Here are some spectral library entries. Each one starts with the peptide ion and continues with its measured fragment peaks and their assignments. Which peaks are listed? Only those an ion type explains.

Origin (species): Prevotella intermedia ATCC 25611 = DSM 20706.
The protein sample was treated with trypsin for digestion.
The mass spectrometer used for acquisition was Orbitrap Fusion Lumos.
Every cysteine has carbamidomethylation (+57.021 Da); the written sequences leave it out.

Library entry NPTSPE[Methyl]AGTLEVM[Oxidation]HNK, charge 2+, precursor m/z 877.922
147.113 8 y1
184.108 13 a2
195.076 21 b2-NH3
212.103 45 b2
213.123 11 int(PE[Methyl]-CO)
241.119 18 int(PE[Methyl])
244.129 6 y2-NH3
261.156 20 y2
295.140 34 b3-H2O
296.124 12 b3-NH3
312.155 18 int(PE[Methyl]A)
313.151 15 b3
328.152 8 int(SPE[Methyl])
382.173 38 b4-H2O
383.157 16 b4-NH3
398.216 20 y3
400.184 14 b4
481.253 9 y4-CH4SO
545.251 22 y4
580.320 13 y5-CH4SO
678.335 27 y12(2+)
689.855 9 y13-CH4SO(2+)
709.364 9 y6-CH4SO
721.848 14 y13(2+)
773.369 8 y6
980.518 25 y9-CH4SO
1044.516 26 y9
1051.556 14 y10-CH4SO
1093.527 23 b11-H2O
1115.556 29 y10
1258.614 9 y11
1291.665 79 y12-CH4SO
1337.656 12 y12-H2O
1355.662 100 y12
1378.703 21 y13-CH4SO
1442.696 21 y13
Chance of being right: 0.90

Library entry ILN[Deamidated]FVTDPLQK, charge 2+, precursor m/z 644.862
120.080 9 imm F
129.102 5 y1-H2O
147.113 9 y1
199.180 74 a2
201.124 6 int(VT)
227.175 36 b2
235.107 6 int(N[Deamidated]F-CO)
247.144 4 int(FV)
257.161 4 y2-H2O
258.145 7 y2-NH3
263.103 10 int(N[Deamidated]F)
275.171 12 y2
339.203 13 int(PLQ)
342.202 32 b3
348.192 4 int(FVT)
362.170 8 int(N[Deamidated]FV)
376.186 9 int(LN[Deamidated]F)
427.219 3 int(TDPL)
454.229 4 int(DPLQ)
475.254 6 int(LN[Deamidated]FV)
485.308 100 y4
600.335 12 y5
701.383 55 y6
800.451 36 y7
947.520 27 y8
1044.539 4 y9-H2O
1062.546 76 y9
1175.629 13 y10
Chance of being right: 0.99

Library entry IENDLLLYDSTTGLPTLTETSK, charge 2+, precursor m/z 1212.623
215.140 6 a2
227.175 7 int(LL)
229.120 5 int(DL)
243.135 9 b2
341.108 9 int(END-H2O)
342.204 9 int(DLL)
343.162 16 int(NDL)
357.177 5 b3
359.120 12 int(END)
454.193 13 b4-H2O
455.177 8 b4-NH3
456.247 8 int(NDLL)
464.237 6 y4
472.204 26 b4
557.294 12 a5
565.283 25 y5
567.276 6 b5-H2O
568.265 8 b5-NH3
585.288 26 b5
678.369 9 y6
681.352 8 b6-NH3
698.372 19 b6
811.458 5 b7
858.463 7 y8-H2O
876.468 100 y8
989.550 7 y9
1046.573 18 y10
1147.620 14 y11
1248.657 10 y12
1335.699 20 y13
1450.726 28 y14
1595.779 7 y15-H2O
1613.792 28 y15
1726.868 14 y16
1839.960 8 y17
Chance of being right: 0.99